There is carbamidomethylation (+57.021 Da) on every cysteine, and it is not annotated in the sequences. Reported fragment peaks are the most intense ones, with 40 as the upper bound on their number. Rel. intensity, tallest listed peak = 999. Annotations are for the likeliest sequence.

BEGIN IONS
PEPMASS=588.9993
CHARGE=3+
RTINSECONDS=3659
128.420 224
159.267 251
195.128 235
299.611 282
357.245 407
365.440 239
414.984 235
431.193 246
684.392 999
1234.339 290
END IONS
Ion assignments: 357.245 [y3], 431.193 [b4], 684.392 [y6]
ID: AEMVLPVLEVPTEPIK [low, 60%]; other [low, 40%]

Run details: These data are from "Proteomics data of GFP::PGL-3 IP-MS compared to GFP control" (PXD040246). The sample was taken from Caenorhabditis elegans. Conditions of this sample: material: embryos; treatment: heat stress (26 °C); extract: GFP-Trap immunoprecipitation. The enzyme used for digestion was trypsin. Tandem mass spectra were obtained on Orbitrap Exploris 480 by means of HCD fragmentation.